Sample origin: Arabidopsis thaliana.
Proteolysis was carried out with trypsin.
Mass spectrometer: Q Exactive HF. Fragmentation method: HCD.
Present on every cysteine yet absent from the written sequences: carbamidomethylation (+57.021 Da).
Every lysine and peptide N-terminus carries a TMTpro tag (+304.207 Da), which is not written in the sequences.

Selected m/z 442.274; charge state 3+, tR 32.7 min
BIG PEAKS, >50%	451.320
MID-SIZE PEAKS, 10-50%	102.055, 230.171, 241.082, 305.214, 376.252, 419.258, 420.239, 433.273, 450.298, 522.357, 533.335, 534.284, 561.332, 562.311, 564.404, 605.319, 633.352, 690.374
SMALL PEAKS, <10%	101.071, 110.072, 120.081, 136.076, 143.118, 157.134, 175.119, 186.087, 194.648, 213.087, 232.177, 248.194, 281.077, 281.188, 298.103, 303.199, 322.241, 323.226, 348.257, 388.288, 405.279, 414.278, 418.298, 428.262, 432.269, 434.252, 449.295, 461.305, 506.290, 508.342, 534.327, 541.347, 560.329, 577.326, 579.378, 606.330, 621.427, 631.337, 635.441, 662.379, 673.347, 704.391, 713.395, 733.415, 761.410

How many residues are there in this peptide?
A total of 7 residues.

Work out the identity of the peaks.
451.320 [y(1)], 564.404 [y(2)], 635.441 [y(3)], 376.252 [b(1)], 433.273 [b(2)], 561.332 [b(3)], 690.374 [b(4)], 761.410 [b(5)], 673.347 [b(4)-NH3], 348.257 [a(1)], 405.279 [a(2)], 533.335 [a(3)], 662.379 [a(4)], 733.415 [a(5)], 186.087 [internal GQ], 101.071 [Imm-Q], 102.055 [Imm-E], 305.214 [tag ion]

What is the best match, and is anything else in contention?
* AGQEALK	very high, 99%

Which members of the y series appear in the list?
y1, y2 and y3.

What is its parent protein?
Succinate dehydrogenase subunit 5, mitochondrial (SDH5, Q9SX77), residues 139 to 145 (shared; other genes: 7).

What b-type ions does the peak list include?
b1, b2, b3, b4 and b5.

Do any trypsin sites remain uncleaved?
Count: 0.